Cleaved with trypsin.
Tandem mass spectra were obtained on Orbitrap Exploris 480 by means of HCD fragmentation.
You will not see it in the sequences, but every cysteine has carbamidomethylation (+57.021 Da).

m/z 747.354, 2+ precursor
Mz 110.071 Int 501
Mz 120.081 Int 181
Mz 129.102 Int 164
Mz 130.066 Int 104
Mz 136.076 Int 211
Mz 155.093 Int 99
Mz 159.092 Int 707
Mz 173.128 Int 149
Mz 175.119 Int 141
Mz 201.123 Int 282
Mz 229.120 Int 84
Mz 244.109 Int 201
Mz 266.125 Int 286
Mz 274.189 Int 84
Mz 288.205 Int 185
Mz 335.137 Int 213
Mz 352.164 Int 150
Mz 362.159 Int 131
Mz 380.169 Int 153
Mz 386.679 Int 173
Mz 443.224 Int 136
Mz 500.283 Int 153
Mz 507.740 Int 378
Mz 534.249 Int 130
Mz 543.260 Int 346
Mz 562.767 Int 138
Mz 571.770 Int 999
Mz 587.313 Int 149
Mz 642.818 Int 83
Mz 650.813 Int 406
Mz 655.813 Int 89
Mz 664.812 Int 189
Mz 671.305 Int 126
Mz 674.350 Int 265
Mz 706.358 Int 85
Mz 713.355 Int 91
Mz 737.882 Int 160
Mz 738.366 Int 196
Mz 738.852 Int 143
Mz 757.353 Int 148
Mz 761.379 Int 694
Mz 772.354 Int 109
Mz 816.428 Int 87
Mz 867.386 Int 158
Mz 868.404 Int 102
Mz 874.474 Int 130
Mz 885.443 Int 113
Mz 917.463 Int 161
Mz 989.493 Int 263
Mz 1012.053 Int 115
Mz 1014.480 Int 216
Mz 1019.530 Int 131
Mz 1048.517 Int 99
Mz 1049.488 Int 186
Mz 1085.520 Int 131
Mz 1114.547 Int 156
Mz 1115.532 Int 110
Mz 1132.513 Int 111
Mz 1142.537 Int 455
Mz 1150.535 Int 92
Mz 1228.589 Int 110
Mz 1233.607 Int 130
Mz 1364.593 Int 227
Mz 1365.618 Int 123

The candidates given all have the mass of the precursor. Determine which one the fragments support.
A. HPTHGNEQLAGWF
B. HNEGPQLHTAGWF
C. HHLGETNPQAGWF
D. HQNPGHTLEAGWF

Which one? D, HQNPGHTLEAGWF.

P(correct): 0.99
Annotated peaks: 571.77: b11++; 159.09: Imm-W; 110.07: Imm-H; 1142.54: b11; 507.74: b9++; 543.26: b10++; 266.13: b2; 1014.48: b9; 244.11: internal GW; 664.81: b12++; 120.08: Imm-F; 386.68: b7++; 1114.55: y10; 380.17: b3; 352.16: y2; 562.77: b11-H2O++; 443.22: b8++; 362.16: b3-H2O; 1085.52: b10; 534.25: b5; 671.31: b6; 885.44: b8; 1228.59: y11; 772.35: b7; 868.40: b8-NH3; 655.81: b12-H2O++